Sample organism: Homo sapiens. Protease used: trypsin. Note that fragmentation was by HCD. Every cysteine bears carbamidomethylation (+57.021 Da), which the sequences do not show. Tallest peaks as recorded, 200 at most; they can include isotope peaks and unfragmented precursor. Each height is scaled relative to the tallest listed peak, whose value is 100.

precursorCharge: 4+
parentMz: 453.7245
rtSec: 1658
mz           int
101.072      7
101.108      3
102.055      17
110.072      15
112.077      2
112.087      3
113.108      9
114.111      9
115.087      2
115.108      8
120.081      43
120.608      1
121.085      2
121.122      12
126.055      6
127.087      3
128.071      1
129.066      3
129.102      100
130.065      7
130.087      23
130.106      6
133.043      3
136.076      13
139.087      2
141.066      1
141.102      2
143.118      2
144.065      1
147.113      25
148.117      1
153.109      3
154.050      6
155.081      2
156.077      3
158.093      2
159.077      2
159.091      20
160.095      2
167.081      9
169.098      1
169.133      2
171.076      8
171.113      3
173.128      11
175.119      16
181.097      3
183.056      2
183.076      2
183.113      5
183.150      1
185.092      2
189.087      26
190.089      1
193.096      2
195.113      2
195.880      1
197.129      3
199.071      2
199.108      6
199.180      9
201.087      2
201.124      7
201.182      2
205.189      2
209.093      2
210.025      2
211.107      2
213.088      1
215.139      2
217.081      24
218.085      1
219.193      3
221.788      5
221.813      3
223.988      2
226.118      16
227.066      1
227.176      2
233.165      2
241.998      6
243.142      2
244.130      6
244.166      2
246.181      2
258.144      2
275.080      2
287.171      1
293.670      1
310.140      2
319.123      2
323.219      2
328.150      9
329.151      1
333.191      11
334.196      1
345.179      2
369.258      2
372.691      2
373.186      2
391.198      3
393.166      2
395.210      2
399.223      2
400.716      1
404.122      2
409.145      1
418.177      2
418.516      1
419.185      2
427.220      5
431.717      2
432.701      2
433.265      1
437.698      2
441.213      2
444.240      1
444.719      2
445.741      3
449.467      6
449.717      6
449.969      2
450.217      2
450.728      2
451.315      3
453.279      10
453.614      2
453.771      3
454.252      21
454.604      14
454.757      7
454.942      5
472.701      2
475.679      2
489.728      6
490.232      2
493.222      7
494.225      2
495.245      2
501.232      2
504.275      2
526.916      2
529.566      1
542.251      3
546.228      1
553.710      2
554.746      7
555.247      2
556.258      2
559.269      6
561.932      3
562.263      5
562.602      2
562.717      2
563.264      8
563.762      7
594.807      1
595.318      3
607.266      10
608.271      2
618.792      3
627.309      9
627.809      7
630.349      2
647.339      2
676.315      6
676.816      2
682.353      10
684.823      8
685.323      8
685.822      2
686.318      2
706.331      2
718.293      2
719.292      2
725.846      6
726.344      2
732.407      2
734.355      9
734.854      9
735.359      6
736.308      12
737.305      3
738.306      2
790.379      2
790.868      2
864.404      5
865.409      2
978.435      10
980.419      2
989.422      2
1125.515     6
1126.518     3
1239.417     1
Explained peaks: 147.113 y_1; 333.191 y_2; 493.222 y_3; 607.266 y_4; 736.308 y_5; 864.404 y_6; 432.701 y_6++; 489.728 y_7++; 1125.515 y_8; 563.264 y_8++; 627.309 y_9++; 684.823 y_10++; 734.355 y_11++; 561.932 y_13+++; 345.179 b_3; 559.269 b_5; 129.102 y_1-H2O; 130.087 y_1-NH3; 718.293 y_5-H2O; 554.746 y_8-NH3++; 618.792 y_9-NH3++; 676.315 y_10-NH3++; 725.846 y_11-NH3++; 199.108 b_2-NH3; 328.150 b_3-NH3; 427.220 b_4-NH3; 542.251 b_5-NH3; 101.108 a_1; 449.467 parent-NH3++++; 391.198 DKF internal; 404.122 ENC internal; 102.055 immonium E; 120.081 immonium F; 133.043 immonium C(cam); 159.091 immonium W; 121.085 immonium F M+1; 130.106 y_1-H2O M+1; 148.117 y_1 M+1; 160.095 immonium W M+1; 329.151 b_3-NH3 M+1; 334.196 y_2 M+1; 449.717 parent-NH3++++ M+1; 449.969 parent-NH3++++ M+2; 450.217 parent-NH3++++ M+3; 490.232 y_7++ M+1; 494.225 y_3 M+1; 555.247 y_8-NH3++ M+1; 562.263 y_13+++ M+1; 562.602 y_13+++ M+2; 563.762 y_8++ M+1; 608.271 y_4 M+1; 627.809 y_9++ M+1; 676.816 y_10-NH3++ M+1; 685.323 y_10++ M+1; 685.822 y_10++ M+2; 686.318 y_10++ M+3; 719.292 y_5-H2O M+1; 726.344 y_11-NH3++ M+1; 734.854 y_11++ M+1; 735.359 y_11++ M+2; 737.305 y_5 M+1; 738.306 y_5 M+2; 865.409 y_6 M+1; 1126.518 y_8 M+1
Interpretation: KSEVDKFNKENCWK
Probability correct: 99%
Mods: only the fixed ones; Matched intensity: 49%; Bonds covered: 12 of 13